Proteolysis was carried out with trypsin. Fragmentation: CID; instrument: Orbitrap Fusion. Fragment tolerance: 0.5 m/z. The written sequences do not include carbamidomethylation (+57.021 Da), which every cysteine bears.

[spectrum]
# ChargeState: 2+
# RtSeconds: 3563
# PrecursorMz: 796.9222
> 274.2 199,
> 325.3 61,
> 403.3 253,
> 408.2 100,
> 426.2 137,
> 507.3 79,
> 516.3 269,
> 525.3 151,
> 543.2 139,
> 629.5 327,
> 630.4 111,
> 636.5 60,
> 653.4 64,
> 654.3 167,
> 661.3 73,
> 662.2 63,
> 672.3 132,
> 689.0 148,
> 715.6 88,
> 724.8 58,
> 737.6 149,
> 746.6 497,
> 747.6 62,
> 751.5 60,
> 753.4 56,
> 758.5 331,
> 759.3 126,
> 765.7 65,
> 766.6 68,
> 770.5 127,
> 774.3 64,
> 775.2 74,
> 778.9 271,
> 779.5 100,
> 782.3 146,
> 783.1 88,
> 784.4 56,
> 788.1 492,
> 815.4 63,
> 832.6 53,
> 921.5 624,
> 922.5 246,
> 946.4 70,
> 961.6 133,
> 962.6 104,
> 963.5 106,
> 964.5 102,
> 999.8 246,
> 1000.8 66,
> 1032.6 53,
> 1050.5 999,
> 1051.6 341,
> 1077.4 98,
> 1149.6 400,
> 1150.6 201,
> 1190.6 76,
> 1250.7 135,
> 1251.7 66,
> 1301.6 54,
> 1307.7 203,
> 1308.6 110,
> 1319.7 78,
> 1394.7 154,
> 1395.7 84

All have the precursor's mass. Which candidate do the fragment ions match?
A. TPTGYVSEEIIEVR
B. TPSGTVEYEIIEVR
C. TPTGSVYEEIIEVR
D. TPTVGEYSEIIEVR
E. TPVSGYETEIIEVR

TPSGTVEYEIIEVR, choice B. How many b and y ions does each candidate match? 11 for A, 20 for B, 15 for C, 11 for D and 11 for E.

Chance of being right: 99%
Peak labels:
- 274.2: y2
- 325.3: b4-H2O
- 403.3: y3
- 426.2: b5-H2O
- 516.3: y4
- 525.3: b6-H2O
- 543.2: b6
- 629.5: y5
- 630.4: y5+i
- 654.3: b7-H2O
- 672.3: b7
- 689.0: y12-H2O(2+)
- 737.6: y13-H2O(2+)
- 746.6: y13(2+)
- 758.5: y6
- 759.3: y6+i
- 788.1: precursor-H2O(2+)
- 921.5: y7
- 922.5: y7+i
- 946.4: b9-H2O
- 964.5: b9
- 1032.6: y8-H2O
- 1050.5: y8
- 1051.6: y8+i
- 1077.4: b10
- 1149.6: y9
- 1150.6: y9+i
- 1190.6: b11
- 1250.7: y10
- 1251.7: y10+i
- 1301.6: b12-H2O
- 1307.7: y11
- 1308.6: y11+i
- 1319.7: b12
- 1394.7: y12
- 1395.7: y12+i